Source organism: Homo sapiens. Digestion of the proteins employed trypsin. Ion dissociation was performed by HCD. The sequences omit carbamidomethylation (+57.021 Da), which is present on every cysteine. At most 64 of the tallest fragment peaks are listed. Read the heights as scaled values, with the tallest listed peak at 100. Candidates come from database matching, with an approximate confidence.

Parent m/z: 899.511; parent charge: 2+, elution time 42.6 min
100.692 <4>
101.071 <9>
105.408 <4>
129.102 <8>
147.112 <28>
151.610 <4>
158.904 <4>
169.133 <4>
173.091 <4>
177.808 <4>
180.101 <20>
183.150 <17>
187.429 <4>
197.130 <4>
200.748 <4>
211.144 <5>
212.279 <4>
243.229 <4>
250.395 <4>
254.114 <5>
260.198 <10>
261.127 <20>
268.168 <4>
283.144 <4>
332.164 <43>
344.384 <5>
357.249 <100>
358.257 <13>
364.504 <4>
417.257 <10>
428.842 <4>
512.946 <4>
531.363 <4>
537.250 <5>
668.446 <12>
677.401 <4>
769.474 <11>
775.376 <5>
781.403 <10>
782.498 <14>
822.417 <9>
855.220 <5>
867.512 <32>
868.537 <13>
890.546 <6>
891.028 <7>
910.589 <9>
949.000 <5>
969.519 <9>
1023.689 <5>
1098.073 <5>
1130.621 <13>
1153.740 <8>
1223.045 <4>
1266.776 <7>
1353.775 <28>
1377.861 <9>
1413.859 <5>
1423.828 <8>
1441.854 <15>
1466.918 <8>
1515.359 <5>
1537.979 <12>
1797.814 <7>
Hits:
1) LM(ox)ALSNEIKNPTIPLK (99%)
Mods: oxidation on M2
Matched intensity: 46%
Bonds covered: 9 of 15
Protein: Myomesin-2 (MYOM2, P54296)
Protein positions: 1004-1019
Species: Homo sapiens
Neutral mass: 1797.007 Da
Order not shown by the fragments: L1-M2, S5-E7, K9-N10, P11-I13
Peak identities:
y1-18: 129.10
y1: 147.11
b2-64: 197.13
y2: 260.20
b2: 261.13
b3-64: 268.17
b3: 332.16
y3: 357.25
y6: 668.45
y12^2: 677.40
b7: 775.38
p-64^2: 867.51
y8: 910.59
y12: 1353.78